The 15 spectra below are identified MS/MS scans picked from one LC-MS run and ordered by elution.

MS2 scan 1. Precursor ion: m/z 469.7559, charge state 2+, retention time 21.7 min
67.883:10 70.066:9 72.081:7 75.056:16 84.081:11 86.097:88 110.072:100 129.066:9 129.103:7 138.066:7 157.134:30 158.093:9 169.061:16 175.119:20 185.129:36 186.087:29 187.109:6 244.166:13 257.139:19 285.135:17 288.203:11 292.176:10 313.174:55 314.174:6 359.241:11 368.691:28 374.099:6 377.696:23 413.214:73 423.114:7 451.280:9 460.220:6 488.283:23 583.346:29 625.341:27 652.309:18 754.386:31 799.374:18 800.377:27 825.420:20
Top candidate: IAEHEALR
Certainty: secure, 99%
Other candidates: none
Protein: Del-9 (WBGene00095216, A0A2A6CTU1)
Protein positions: 909-916
Observed mass: 937.497 Da
Peak assignments: 175.119 [y_1], 288.203 [y_2], 359.241 [y_3], 488.283 [y_4], 625.341 [y_5], 313.174 [y_5^2+], 754.386 [y_6], 377.696 [y_6^2+], 825.420 [y_7], 413.214 [y_7^2+], 185.129 [b_2], 314.174 [b_3], 158.093 [y_1-NH3], 368.691 [y_6-H2O^2+], 157.134 [a_2], 86.097 [imm(L/I)], 110.072 [imm(H)]

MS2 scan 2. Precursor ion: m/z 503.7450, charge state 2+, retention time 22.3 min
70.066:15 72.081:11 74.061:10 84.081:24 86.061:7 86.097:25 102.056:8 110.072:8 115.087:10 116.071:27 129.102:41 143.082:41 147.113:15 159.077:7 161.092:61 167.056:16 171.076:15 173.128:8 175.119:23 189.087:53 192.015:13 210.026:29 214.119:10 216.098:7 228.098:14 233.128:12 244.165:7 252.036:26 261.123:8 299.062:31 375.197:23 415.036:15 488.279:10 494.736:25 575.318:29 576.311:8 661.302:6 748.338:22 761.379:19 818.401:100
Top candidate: STGGESIAER
Certainty: secure, 99%
Other candidates: none
Protein: Tag-147 protein (WBGene00109681, A0A2A6B569)
Protein positions: 317-326
Observed mass: 1005.475 Da
Peak assignments: 175.119 [y_1], 375.197 [y_3], 488.279 [y_4], 575.318 [y_5], 761.379 [y_7], 818.401 [y_8], 189.087 [b_2], 171.076 [b_2-H2O], 228.098 [b_3-H2O], 161.092 [a_2], 494.736 [p-H2O^2+], 159.077 [internal TG], 216.098 [internal TGG], 74.061 [imm(T)], 86.097 [imm(L/I)], 102.056 [imm(E)]

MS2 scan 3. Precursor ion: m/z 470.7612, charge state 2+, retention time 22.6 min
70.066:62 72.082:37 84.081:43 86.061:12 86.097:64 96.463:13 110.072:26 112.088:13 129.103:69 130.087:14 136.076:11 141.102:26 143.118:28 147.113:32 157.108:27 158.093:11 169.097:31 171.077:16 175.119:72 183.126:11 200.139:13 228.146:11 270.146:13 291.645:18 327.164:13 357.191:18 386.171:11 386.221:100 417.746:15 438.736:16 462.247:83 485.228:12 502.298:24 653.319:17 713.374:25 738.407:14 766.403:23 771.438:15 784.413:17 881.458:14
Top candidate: RAPC[Carbamidomethyl]PALR
Certainty: secure, 99%
Other candidates: none
Protein: Uncharacterized protein (WBGene00112426, A0A2A6CCN8)
Protein positions: 258-265
Observed mass: 939.508 Da
Peak assignments: 175.119 [y_1], 713.374 [y_6], 357.191 [y_6^2+], 784.413 [y_7], 228.146 [b_2], 485.228 [b_4], 291.645 [b_5^2+], 653.319 [b_6], 327.164 [b_6^2+], 766.403 [b_7], 157.108 [y_1-H2O], 158.093 [y_1-NH3], 738.407 [a_7], 462.247 [p-NH3^2+], 141.102 [internal AP-CO], 169.097 [internal AP], 70.066 [imm(P)], 86.097 [imm(L/I)], 112.088 [imm(R-NH3)]

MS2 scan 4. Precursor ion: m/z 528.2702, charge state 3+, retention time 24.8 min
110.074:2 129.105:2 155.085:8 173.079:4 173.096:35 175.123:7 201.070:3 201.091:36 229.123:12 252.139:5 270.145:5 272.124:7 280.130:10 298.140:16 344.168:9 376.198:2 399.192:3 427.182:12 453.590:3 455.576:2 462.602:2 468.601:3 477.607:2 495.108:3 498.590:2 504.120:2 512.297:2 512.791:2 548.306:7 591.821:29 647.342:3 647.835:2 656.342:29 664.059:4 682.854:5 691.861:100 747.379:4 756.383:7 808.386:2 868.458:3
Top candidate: AEAESARPSATSIHR
Certainty: secure, 99%
Other candidates: none
Protein: Acetyl-CoA carboxylase (WBGene00095227, A0A2A6CU41)
Protein positions: 1271-1285
Observed mass: 1581.789 Da
Peak assignments: 512.297 [y_4], 868.458 [y_8], 512.791 [y_9^2+], 548.306 [y_10^2+], 591.821 [y_11^2+], 656.342 [y_12^2+], 691.861 [y_13^2+], 756.383 [y_14^2+], 272.124 [b_3], 647.342 [y_12-H2O^2+], 647.835 [y_12-NH3^2+], 682.854 [y_13-H2O^2+], 747.379 [y_14-H2O^2+]

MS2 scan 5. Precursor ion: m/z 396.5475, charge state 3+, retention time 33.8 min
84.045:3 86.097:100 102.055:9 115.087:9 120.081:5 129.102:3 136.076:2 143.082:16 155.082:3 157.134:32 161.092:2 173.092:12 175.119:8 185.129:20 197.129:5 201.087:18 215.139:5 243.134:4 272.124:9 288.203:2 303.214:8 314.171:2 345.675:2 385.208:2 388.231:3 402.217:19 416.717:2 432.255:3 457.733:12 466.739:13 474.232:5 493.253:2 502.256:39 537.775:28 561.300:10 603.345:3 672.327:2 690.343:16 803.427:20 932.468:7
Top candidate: LAAELEEEKR
Certainty: secure, 99%
Other candidates: none
Protein: Uncharacterized protein (WBGene00112426, A0A2A6CCN8)
Protein positions: 492-501
Observed mass: 1186.621 Da
Peak assignments: 175.119 [y_1], 303.214 [y_2], 432.255 [y_3], 561.300 [y_4], 690.343 [y_5], 345.675 [y_5^2+], 803.427 [y_6], 402.217 [y_6^2+], 932.468 [y_7], 466.739 [y_7^2+], 502.256 [y_8^2+], 537.775 [y_9^2+], 185.129 [b_2], 385.208 [b_4], 672.327 [y_5-H2O], 457.733 [y_7-H2O^2+], 493.253 [y_8-H2O^2+], 157.134 [a_2], 115.087 [internal AA-CO], 143.082 [internal AA], 173.092 [internal AE-CO], 201.087 [internal AE], 215.139 [internal EL-CO], 243.134 [internal EL], 272.124 [internal AAE], 314.171 [internal AEL], 84.045 [imm(E-H2O)], 86.097 [imm(L/I)], 102.055 [imm(E)]

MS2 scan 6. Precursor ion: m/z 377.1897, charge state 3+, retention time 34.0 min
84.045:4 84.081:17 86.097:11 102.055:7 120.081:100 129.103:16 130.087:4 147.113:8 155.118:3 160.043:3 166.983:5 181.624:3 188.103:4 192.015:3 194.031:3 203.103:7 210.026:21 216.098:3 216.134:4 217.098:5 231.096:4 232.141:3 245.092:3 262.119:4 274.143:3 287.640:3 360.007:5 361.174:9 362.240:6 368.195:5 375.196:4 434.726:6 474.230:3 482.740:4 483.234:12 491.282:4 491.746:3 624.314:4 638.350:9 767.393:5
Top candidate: FNTEFESKK
Certainty: secure, 99%
Other candidates: none
Protein: Uncharacterized protein (WBGene00103107, A0A454XRW9)
Protein positions: 174-182
Observed mass: 1128.547 Da
Peak assignments: 147.113 [y_1], 362.240 [y_3], 181.624 [y_3^2+], 491.282 [y_4], 638.350 [y_5], 767.393 [y_6], 434.726 [y_7^2+], 491.746 [y_8^2+], 262.119 [b_2], 129.103 [y_1-H2O], 130.087 [y_1-NH3], 375.196 [y_6-H2O^2+], 482.740 [y_8-H2O^2+], 483.234 [y_8-NH3^2+], 245.092 [b_2-NH3], 188.103 [internal NT-CO], 203.103 [internal TE-CO], 216.098 [internal NT], 216.134 [internal SK], 231.096 [internal TE], 84.045 [imm(E-H2O)], 84.081 [imm(K-NH3)], 102.055 [imm(E)], 120.081 [imm(F)]

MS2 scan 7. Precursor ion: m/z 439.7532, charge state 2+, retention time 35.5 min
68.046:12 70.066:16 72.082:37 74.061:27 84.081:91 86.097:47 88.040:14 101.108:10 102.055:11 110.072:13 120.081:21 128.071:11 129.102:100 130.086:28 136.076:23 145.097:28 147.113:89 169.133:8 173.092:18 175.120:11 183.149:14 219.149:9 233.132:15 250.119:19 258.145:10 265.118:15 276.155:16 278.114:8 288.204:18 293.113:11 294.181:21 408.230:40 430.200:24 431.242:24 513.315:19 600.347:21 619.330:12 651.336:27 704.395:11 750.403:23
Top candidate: KVIDEFK
Certainty: probable, 95%
Other candidates: none
Observed mass: 877.492 Da
Peak assignments: 147.113 [y_1], 294.181 [y_2], 651.336 [y_5], 750.403 [y_6], 129.102 [y_1-H2O], 130.086 [y_1-NH3], 101.108 [a_1], 431.242 [p-NH3^2+], 72.082 [imm(V)], 84.081 [imm(K-NH3)], 86.097 [imm(L/I)], 88.040 [imm(D)], 102.055 [imm(E)], 120.081 [imm(F)]

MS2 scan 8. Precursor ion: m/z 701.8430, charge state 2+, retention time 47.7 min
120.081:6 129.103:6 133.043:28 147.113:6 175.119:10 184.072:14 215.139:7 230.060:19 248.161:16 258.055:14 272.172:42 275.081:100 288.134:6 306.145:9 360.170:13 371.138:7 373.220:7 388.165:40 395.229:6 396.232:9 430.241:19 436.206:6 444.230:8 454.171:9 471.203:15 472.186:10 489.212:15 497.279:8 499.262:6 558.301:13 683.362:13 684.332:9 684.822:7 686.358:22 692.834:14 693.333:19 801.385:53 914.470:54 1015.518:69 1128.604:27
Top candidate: C[Carbamidomethyl]NLTLDQQGTPR
Certainty: secure, 99%
Other candidates: none
Protein: Unc-54 (WBGene00117763, A0A2A6B7G8)
Protein positions: 445-456
Observed mass: 1401.671 Da
Peak assignments: 175.119 [y_1], 272.172 [y_2], 373.220 [y_3], 430.241 [y_4], 558.301 [y_5], 686.358 [y_6], 801.385 [y_7], 914.470 [y_8], 1015.518 [y_9], 1128.604 [y_10], 275.081 [b_2], 388.165 [b_3], 489.212 [b_4], 499.262 [y_9-H2O^2+], 258.055 [b_2-NH3], 371.138 [b_3-NH3], 471.203 [b_4-H2O], 472.186 [b_4-NH3], 133.043 [a_1], 360.170 [a_3], 692.834 [p-H2O^2+], 693.333 [p-NH3^2+], 215.139 [internal LT]

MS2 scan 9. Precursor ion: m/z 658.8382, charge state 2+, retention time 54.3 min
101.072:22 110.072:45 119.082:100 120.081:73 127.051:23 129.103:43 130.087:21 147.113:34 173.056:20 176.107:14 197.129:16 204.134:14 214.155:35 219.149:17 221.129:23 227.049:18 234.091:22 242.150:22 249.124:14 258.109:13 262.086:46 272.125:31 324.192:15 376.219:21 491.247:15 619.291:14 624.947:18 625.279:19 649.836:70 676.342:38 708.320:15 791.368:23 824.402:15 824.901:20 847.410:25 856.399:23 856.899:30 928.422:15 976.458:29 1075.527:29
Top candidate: QLVEDLQASEGK
Certainty: secure, 99%
Other candidates: none
Protein: Myo-1 (WBGene00117765, A0A2A6B5H4)
Protein positions: 989-1000
Observed mass: 1315.662 Da
Peak assignments: 147.113 [y_1], 204.134 [y_2], 491.247 [y_5], 847.410 [y_8], 976.458 [y_9], 1075.527 [y_10], 242.150 [b_2], 129.103 [y_1-H2O], 130.087 [y_1-NH3], 324.192 [b_3-NH3], 101.072 [a_1], 214.155 [a_2], 649.836 [p-H2O^2+]

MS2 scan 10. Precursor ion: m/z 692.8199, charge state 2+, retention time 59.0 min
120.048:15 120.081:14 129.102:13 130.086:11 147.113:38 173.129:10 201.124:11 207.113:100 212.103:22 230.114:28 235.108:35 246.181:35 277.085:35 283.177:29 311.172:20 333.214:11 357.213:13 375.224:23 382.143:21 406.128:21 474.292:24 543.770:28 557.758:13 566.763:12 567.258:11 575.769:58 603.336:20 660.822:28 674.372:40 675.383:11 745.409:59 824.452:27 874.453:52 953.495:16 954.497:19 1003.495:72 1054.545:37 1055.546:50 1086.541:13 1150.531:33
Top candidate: SFM[Oxidation]EEAAEVEVK
Certainty: secure, 99%
Other candidates: none
Protein: Vab-10 (WBGene00097822, A0A2A6BT21)
Protein positions: 1340-1351
Observed mass: 1383.625 Da
Peak assignments: 147.113 [y_1], 246.181 [y_2], 375.224 [y_3], 474.292 [y_4], 603.336 [y_5], 674.372 [y_6], 745.409 [y_7], 874.453 [y_8], 1003.495 [y_9], 1150.531 [y_10], 575.769 [y_10^2+], 235.108 [b_2], 382.143 [b_3], 129.102 [y_1-H2O], 130.086 [y_1-NH3], 357.213 [y_3-H2O], 543.770 [y_10-CH4SO^2+], 566.763 [y_10-H2O^2+], 567.258 [y_10-NH3^2+], 207.113 [a_2], 660.822 [p-CH4SO^2+], 277.085 [internal M[Oxidation]E], 406.128 [internal M[Oxidation]EE], 120.081 [imm(F)]
Probable co-eluting peptide: AGTVTEGTGYLSVK (2+, m/z 691.86): 230.114 [b_3], 333.214 [y_3], 824.452 [y_8], 953.495 [y_9], 1054.545 [y_10]

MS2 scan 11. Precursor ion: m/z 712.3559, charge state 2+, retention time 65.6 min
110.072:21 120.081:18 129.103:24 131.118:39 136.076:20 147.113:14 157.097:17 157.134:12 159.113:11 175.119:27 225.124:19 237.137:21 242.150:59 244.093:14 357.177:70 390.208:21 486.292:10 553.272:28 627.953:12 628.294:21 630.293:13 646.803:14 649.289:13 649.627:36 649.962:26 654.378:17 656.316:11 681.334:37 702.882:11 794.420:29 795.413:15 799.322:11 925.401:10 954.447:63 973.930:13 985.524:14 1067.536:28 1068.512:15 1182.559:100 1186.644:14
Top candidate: IQDLC[Carbamidomethyl]IQYGTGR
Certainty: secure, 99%
Other candidates: none
Protein: Calcium-transporting ATPase (WBGene00275943, A0A2A6BBJ4)
Protein positions: 545-556
Observed mass: 1422.697 Da
Peak assignments: 175.119 [y_1], 390.208 [y_4], 553.272 [y_5], 681.334 [y_6], 794.420 [y_7], 954.447 [y_8], 1067.536 [y_9], 1182.559 [y_10], 242.150 [b_2], 357.177 [b_3], 630.293 [b_5], 646.803 [y_11-H2O^2+], 225.124 [b_2-NH3], 244.093 [internal QD], 136.076 [imm(Y)]

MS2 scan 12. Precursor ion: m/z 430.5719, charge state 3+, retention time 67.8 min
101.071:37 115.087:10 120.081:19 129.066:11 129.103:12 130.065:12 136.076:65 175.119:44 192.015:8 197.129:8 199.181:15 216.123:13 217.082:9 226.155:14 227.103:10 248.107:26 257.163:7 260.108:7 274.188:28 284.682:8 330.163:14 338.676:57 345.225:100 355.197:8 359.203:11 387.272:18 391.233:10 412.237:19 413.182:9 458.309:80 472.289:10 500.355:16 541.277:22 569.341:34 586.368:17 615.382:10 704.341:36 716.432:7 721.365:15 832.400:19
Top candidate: KPEWYQIAVR
Certainty: secure, 99%
Other candidates: none
Protein: Tetratricopeptide repeat-containing protein (WBGene00118401, A0A2A6CA70)
Protein positions: 163-172
Observed mass: 1288.694 Da
Peak assignments: 175.119 [y_1], 274.188 [y_2], 345.225 [y_3], 458.309 [y_4], 586.368 [y_5], 226.155 [b_2], 355.197 [b_3], 541.277 [b_4], 704.341 [b_5], 832.400 [b_6], 257.163 [y_2-NH3], 569.341 [y_5-NH3], 227.103 [internal PE], 413.182 [internal PEW], 101.071 [imm(Q)], 136.076 [imm(Y)]

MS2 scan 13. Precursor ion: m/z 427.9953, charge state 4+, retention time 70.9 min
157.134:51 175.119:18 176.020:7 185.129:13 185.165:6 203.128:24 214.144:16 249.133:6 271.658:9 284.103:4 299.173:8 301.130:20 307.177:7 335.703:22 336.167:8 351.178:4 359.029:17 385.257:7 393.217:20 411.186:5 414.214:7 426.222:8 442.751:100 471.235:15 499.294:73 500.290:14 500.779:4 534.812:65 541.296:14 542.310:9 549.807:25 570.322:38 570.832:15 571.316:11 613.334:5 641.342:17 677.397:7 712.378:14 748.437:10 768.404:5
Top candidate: YHIGVAAIVDREPIR
Certainty: secure, 99%
Other candidates: none
Protein: Fibronectin type-III domain-containing protein (WBGene00107389, A0A8R1UDF7)
Protein positions: 306-320
Observed mass: 1707.952 Da
Peak assignments: 175.119 [y_1], 385.257 [y_3], 335.703 [y_5^2+], 393.217 [y_6^2+], 442.751 [y_7^2+], 499.294 [y_8^2+], 534.812 [y_9^2+], 301.130 [b_2], 414.214 [b_3], 471.235 [b_4], 641.342 [b_6], 712.378 [b_7], 768.404 [y_6-NH3], 570.322 [p^3+], 157.134 [internal AI-CO], 185.129 [internal AI], 299.173 [internal GVAA]

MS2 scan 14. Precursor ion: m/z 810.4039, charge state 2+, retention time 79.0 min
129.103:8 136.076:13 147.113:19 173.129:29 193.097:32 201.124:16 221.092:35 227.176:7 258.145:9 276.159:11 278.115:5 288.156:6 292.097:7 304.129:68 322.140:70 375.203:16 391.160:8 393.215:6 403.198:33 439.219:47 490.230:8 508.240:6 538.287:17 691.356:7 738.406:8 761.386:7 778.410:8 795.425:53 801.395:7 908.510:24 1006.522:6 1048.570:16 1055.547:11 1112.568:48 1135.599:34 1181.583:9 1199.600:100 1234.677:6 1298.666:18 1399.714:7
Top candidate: GYTVSGM[Oxidation]IGSLVYEK
Certainty: secure, 99%
Other candidates: none
Observed mass: 1618.793 Da
Peak assignments: 147.113 [y_1], 276.159 [y_2], 439.219 [y_3], 538.287 [y_4], 738.406 [y_6], 795.425 [y_7], 908.510 [y_8], 1055.547 [y_9], 1112.568 [y_10], 1199.600 [y_11], 1298.666 [y_12], 1399.714 [y_13], 221.092 [b_2], 322.140 [b_3], 508.240 [b_5], 1181.583 [b_12], 129.103 [y_1-H2O], 258.145 [y_2-H2O], 1048.570 [y_10-CH4SO], 1135.599 [y_11-CH4SO], 691.356 [y_13-H2O^2+], 304.129 [b_3-H2O], 403.198 [b_4-H2O], 490.230 [b_5-H2O], 761.386 [b_8-CH4SO], 193.097 [a_2], 778.410 [p-CH4SO^2+], 801.395 [p-H2O^2+], 173.129 [internal TV-CO], 201.124 [internal TV], 288.156 [internal TVS], 292.097 [internal SGM[Oxidation]], 136.076 [imm(Y)]

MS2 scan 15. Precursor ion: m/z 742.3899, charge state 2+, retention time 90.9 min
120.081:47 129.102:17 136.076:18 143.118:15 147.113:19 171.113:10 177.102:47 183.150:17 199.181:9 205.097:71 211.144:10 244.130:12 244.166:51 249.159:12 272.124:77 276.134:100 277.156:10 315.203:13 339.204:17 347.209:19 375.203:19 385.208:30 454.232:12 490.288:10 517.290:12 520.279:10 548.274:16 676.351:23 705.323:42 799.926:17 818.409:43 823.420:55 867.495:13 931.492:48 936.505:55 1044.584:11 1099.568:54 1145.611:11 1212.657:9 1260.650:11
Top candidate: GDVLYLFADTLEK
Certainty: secure, 99%
Other candidates: none
Protein: Clu-1 (WBGene00090492, A0A2A6BQ33)
Protein positions: 258-270
Observed mass: 1482.765 Da
Peak assignments: 147.113 [y_1], 490.288 [y_4], 676.351 [y_6], 823.420 [y_7], 936.505 [y_8], 1099.568 [y_9], 1212.657 [y_10], 272.124 [b_3], 385.208 [b_4], 548.274 [b_5], 129.102 [y_1-H2O], 244.130 [a_3], 520.279 [a_5], 120.081 [imm(F)], 136.076 [imm(Y)]

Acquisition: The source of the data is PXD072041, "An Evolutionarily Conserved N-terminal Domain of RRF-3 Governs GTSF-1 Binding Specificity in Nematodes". Organisms in this study: Caenorhabditis briggsae and Pristionchus pacificus. Conditions of this sample: material: whole animals (gravid adults); genotype: wild type; treatment: IgG control (rabbit IgG); time: adult; extract: immunoprecipitation. Digestion was done with trypsin. Measured on Q Exactive Plus (HCD).